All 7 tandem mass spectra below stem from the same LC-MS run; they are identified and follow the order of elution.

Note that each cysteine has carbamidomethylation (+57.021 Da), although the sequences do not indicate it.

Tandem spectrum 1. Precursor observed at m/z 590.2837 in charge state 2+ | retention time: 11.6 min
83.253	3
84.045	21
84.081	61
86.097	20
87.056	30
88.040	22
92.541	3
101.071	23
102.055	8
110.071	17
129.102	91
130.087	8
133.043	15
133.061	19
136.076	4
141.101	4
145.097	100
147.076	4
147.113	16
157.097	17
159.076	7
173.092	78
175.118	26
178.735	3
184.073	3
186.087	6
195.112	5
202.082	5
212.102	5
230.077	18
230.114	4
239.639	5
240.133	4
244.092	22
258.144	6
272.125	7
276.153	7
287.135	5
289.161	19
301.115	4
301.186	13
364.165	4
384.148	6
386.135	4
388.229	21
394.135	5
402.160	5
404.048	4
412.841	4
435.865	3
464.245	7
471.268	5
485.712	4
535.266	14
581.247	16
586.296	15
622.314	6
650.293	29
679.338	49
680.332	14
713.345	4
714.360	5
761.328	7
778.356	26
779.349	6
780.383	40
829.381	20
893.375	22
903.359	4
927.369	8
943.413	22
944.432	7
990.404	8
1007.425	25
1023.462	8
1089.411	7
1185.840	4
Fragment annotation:
| m/z | ion |
|---|---|
| 175.118 | y1 |
| 464.245 | y4 |
| 622.314 | y6 |
| 679.338 | y7 |
| 780.383 | y8 |
| 1023.462 | y10 |
| 157.097 | b2 |
| 272.125 | b3 |
| 129.102 | a2 |
| 287.135 | internal-QTG |
| 402.160 | internal-DQTG |
| 84.045 | Q-NH3 immonium |
| 88.040 | D immonium |
| 101.071 | Q immonium |
Top hit: GVDQTGGTTTSR
P(correct): 99%
Also possible: none
Monoisotopic mass: 1178.5527 Da; Precursor mass error: +0.1 ppm; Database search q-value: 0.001

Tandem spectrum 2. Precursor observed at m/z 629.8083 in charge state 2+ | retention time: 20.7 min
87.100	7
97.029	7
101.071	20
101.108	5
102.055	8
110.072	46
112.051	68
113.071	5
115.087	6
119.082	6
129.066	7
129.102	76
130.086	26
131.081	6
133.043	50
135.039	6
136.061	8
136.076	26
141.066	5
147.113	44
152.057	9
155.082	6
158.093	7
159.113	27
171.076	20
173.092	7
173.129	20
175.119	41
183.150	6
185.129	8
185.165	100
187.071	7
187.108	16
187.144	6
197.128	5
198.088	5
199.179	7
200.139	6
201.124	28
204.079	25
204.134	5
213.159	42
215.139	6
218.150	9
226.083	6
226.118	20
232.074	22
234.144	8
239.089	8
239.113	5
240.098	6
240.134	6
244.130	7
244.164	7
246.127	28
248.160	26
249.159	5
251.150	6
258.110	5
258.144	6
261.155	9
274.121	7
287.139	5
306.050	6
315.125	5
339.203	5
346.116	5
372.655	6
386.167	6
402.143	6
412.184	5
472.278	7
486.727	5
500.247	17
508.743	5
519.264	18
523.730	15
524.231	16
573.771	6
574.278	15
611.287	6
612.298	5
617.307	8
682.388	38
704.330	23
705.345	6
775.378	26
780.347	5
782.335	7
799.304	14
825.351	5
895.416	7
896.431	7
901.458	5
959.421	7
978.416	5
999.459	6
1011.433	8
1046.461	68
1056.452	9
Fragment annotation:
| m/z | ion |
|---|---|
| 147.113 | y1 |
| 248.160 | y2 |
| 500.247 | y4 |
| 959.421 | y8 |
| 1046.461 | y9 |
| 523.730 | y9 2+ |
| 213.159 | b2 |
| 896.431 | b8 |
| 129.102 | y1-H2O |
| 130.086 | y1-NH3 |
| 339.203 | b4-H2O |
| 185.165 | a2 |
| 226.118 | internal-VSG-H2O |
| 244.130 | internal-VSG |
| 101.108 | K immonium |
| 102.055 | E immonium |
| 110.072 | H immonium |
| 133.043 | C(cam) immonium |
| 524.231 | y9 2+ 13C |
Top hit: IVSGCLEHDTK
P(correct): 99%
Also possible: none
Monoisotopic mass: 1257.6023 Da; Precursor mass error: -0.2 ppm; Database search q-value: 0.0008

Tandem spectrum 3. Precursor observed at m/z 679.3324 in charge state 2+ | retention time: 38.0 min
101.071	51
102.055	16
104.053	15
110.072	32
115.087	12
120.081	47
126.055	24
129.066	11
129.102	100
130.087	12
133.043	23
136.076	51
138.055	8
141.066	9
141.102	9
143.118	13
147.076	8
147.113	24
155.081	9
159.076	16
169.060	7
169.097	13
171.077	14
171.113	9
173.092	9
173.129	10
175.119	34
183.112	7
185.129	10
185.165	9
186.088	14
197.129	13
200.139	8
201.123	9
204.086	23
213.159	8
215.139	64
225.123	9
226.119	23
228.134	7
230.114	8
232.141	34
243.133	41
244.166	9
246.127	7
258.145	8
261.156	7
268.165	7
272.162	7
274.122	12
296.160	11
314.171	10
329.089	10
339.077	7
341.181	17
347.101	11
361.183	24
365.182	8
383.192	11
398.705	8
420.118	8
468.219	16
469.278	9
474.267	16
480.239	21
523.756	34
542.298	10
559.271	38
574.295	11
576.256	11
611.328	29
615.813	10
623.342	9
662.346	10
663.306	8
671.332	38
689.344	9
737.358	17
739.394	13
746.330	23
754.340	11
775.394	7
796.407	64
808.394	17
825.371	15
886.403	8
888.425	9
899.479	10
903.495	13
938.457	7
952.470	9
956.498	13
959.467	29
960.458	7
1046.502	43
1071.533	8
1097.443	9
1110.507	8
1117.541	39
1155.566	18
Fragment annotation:
| m/z | ion |
|---|---|
| 147.113 | y1 |
| 576.256 | y5 |
| 689.344 | y6 |
| 899.479 | y8 |
| 956.498 | y9 |
| 1071.533 | y10 |
| 159.076 | b2 |
| 129.102 | y1-H2O |
| 130.087 | y1-NH3 |
| 200.139 | y2-H2O |
| 201.123 | y2-NH3 |
| 671.332 | y6-H2O |
| 141.066 | b2-H2O |
| 101.071 | Q immonium |
| 102.055 | E immonium |
Top hit: TGQDGPLLDNEAK
P(correct): 90%
Also possible: none
Monoisotopic mass: 1356.6521 Da; Precursor mass error: -1.4 ppm; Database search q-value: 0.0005

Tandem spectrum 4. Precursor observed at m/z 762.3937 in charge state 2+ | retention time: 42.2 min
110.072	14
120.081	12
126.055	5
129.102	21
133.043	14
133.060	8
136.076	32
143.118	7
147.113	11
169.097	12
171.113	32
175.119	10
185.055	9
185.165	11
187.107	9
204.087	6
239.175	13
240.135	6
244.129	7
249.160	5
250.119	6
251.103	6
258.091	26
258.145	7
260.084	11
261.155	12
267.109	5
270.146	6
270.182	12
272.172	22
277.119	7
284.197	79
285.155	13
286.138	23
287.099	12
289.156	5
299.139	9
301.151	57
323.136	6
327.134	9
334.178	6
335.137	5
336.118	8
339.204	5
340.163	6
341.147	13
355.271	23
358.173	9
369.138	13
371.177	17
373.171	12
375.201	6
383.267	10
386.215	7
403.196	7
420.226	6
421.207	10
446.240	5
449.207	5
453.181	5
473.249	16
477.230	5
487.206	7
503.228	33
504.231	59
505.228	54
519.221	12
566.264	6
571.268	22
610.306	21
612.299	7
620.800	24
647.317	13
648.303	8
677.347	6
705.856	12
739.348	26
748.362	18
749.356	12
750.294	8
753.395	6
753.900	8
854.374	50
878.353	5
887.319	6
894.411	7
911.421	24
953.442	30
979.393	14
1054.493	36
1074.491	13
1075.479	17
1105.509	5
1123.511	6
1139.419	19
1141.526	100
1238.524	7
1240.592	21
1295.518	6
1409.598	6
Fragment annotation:
| m/z | ion |
|---|---|
| 175.119 | y1 |
| 272.172 | y2 |
| 386.215 | y3 |
| 473.249 | y4 |
| 610.306 | y5 |
| 739.348 | y6 |
| 854.374 | y7 |
| 953.442 | y8 |
| 477.230 | y8 2+ |
| 1054.493 | y9 |
| 1141.526 | y10 |
| 571.268 | y10 2+ |
| 1240.592 | y11 |
| 620.800 | y11 2+ |
| 677.347 | y12 2+ |
| 705.856 | y13 2+ |
| 171.113 | b2 |
| 284.197 | b3 |
| 383.267 | b4 |
| 1123.511 | y10-H2O |
| 143.118 | a2 |
| 355.271 | a4 |
| 753.395 | precursor-H2O 2+ |
| 270.182 | internal-GLV |
| 110.072 | H immonium |
| 753.900 | precursor-H2O 2+ 13C |
Top hit: IGLVSTVDEHSNPR
P(correct): 99%
Also possible: none
Monoisotopic mass: 1522.7740 Da; Precursor mass error: -0.7 ppm; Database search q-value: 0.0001

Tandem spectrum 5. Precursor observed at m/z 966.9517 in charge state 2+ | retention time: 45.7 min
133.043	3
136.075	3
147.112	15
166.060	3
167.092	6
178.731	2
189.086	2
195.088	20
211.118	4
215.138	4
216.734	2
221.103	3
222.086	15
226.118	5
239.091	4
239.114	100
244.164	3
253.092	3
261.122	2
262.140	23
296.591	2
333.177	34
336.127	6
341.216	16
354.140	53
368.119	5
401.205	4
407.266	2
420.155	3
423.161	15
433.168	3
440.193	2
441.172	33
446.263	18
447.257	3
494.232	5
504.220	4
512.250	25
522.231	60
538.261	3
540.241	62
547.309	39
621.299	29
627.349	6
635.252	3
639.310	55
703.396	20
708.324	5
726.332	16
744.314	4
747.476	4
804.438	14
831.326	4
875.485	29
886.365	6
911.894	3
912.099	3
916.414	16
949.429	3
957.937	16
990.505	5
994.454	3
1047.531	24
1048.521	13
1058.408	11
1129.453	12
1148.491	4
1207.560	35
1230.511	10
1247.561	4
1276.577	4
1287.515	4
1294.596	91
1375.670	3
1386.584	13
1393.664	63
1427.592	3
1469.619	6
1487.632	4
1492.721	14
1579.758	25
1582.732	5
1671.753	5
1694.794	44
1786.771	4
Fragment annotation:
| m/z | ion |
|---|---|
| 147.112 | y1 |
| 262.140 | y2 |
| 333.177 | y3 |
| 446.263 | y4 |
| 547.309 | y5 |
| 703.396 | y7 |
| 804.438 | y8 |
| 875.485 | y9 |
| 990.505 | y10 |
| 1047.531 | y11 |
| 1207.560 | y12 |
| 1294.596 | y13 |
| 1393.664 | y14 |
| 1492.721 | y15 |
| 1579.758 | y16 |
| 1694.794 | y17 |
| 916.414 | y18 2+ |
| 239.114 | b2 |
| 354.140 | b3 |
| 441.172 | b4 |
| 540.241 | b5 |
| 639.310 | b6 |
| 726.332 | b7 |
| 886.365 | b8 |
| 1058.408 | b10 |
| 1129.453 | b11 |
| 1230.511 | b12 |
| 1287.515 | b13 |
| 1386.584 | b14 |
| 1487.632 | b15 |
| 744.314 | b15 2+ |
| 1671.753 | b17 |
| 1786.771 | b18 |
| 1276.577 | y13-H2O |
| 1375.670 | y14-H2O |
| 221.103 | b2-H2O |
| 336.127 | b3-H2O |
| 423.161 | b4-H2O |
| 522.231 | b5-H2O |
| 621.299 | b6-H2O |
| 708.324 | b7-H2O |
| 635.252 | b13-H2O 2+ |
| 1469.619 | b15-H2O |
| 1582.732 | b16-H2O |
| 211.118 | a2 |
| 957.937 | precursor-H2O 2+ |
| 215.138 | internal-TL |
| 253.092 | internal-HD |
| 401.205 | internal-DSVV |
| 133.043 | C(cam) immonium |
Top hit: THDSVVSCGDATGVTLADK
P(correct): 99%
Also possible: none
Monoisotopic mass: 1931.8895 Da; Precursor mass error: -0.3 ppm; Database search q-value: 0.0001

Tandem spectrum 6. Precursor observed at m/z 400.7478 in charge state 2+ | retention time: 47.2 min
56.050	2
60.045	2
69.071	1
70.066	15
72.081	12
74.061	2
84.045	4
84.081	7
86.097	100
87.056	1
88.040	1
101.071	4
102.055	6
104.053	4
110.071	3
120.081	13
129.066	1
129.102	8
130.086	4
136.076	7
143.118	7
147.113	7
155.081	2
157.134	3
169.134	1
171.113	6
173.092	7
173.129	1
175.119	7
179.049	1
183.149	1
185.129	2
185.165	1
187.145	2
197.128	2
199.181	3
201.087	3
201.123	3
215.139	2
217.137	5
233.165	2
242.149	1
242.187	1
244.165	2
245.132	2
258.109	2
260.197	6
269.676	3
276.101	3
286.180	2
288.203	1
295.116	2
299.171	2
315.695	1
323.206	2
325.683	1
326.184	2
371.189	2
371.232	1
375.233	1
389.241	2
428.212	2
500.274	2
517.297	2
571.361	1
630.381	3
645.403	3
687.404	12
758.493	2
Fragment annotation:
| m/z | ion |
|---|---|
| 147.113 | y1 |
| 260.197 | y2 |
| 389.241 | y3 |
| 517.297 | y4 |
| 630.381 | y5 |
| 315.695 | y5 2+ |
| 687.404 | y6 |
| 171.113 | b2 |
| 129.102 | y1-H2O |
| 130.086 | y1-NH3 |
| 242.187 | y2-H2O |
| 371.232 | y3-H2O |
| 500.274 | y4-NH3 |
| 143.118 | a2 |
| 242.149 | internal-LQ |
| 258.109 | internal-QE |
| 299.171 | internal-GLQ |
| 371.189 | internal-LQE |
| 428.212 | internal-GLQE |
| 84.045 | E-H2O immonium |
| 84.081 | K-NH3 immonium |
| 86.097 | L/I immonium |
| 101.071 | Q immonium |
| 102.055 | E immonium |
Top hit: LGLQELK
P(correct): 99%
Also possible: none
Monoisotopic mass: 799.4804 Da; Precursor mass error: +0.9 ppm; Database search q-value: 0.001

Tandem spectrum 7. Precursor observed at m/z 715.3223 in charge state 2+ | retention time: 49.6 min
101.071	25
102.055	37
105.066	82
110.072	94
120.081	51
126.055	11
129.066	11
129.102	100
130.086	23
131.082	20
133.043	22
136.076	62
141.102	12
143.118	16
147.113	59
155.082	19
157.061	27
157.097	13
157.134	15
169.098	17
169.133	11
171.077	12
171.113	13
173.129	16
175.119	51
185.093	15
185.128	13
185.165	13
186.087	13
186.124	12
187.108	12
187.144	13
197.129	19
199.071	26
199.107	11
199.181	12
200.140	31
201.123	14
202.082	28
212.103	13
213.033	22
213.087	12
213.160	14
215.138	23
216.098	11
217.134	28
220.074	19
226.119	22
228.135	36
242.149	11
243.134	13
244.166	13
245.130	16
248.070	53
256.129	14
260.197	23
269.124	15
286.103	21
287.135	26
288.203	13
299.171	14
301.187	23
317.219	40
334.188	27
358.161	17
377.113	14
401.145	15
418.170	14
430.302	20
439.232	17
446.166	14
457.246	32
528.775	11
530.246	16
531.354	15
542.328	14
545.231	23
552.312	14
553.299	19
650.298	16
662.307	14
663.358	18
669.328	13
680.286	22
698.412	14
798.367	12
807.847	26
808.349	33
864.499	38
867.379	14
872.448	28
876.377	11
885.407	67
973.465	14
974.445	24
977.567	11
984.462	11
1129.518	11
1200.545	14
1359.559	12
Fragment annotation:
| m/z | ion |
|---|---|
| 175.119 | y1 |
| 669.328 | y5 |
| 798.367 | y6 |
| 885.407 | y7 |
| 984.462 | y8 |
| 446.166 | b4 |
| 545.231 | b5 |
| 867.379 | y7-H2O |
| 418.170 | a4 |
| 101.071 | Q immonium |
| 102.055 | E immonium |
| 110.072 | H immonium |
| 136.076 | Y immonium |
Top hit: (pyro)-QYGNVSEDEIHR
P(correct): 90%
Also possible: none
Monoisotopic mass: 1428.6270 Da; Precursor mass error: +2.1 ppm; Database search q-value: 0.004

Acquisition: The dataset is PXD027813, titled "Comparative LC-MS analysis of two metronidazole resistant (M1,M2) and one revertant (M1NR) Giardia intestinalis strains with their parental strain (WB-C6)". The sample comes from Giardia lamblia ATCC 50803. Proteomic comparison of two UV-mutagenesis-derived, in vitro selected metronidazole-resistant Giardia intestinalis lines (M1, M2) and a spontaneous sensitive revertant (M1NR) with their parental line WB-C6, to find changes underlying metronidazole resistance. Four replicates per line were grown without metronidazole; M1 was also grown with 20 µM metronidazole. Recorded for this sample: material: trophozoite cells; medium: TYI-S-33; strain: WB-C6; genotype: parental, metronidazole sensitive. Peptides were generated by digestion with trypsin. Acquired on Q Exactive Plus with HCD.